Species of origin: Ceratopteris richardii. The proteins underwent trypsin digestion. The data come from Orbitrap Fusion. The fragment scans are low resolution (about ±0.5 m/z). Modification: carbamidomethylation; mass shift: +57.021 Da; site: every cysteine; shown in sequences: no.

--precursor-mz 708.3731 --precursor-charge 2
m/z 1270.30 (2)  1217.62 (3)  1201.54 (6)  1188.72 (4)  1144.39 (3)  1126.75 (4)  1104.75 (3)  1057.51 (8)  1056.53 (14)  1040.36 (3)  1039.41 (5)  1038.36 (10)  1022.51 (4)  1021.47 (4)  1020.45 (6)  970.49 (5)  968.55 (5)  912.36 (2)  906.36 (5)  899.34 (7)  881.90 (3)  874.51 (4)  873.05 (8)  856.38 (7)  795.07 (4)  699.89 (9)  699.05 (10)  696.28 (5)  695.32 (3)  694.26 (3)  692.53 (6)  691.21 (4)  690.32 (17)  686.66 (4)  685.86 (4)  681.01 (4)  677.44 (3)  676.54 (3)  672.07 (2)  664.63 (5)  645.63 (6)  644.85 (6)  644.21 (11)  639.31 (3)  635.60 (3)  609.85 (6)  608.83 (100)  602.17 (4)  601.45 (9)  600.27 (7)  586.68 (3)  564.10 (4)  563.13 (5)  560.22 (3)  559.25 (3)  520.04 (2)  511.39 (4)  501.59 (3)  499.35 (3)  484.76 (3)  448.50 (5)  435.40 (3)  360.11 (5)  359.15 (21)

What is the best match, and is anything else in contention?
{"AGAPVDQTIDTLSK": "secure, 99%"}

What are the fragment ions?
y6 at 676.54, y9 +DQT at 1020.45, y11(2+) +PV at 608.83, y12(2+) +A at 644.21, b6 at 511.39, b7 +Q at 639.31, b10 +TID at 968.55, precursor-H2O(2+) at 699.05, y9 iso1 at 1021.47

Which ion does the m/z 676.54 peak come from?
At m/z 676.54 the ion is y6, which denotes the last 6 residues (IDTLSK), charge 1+.

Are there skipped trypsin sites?
Zero.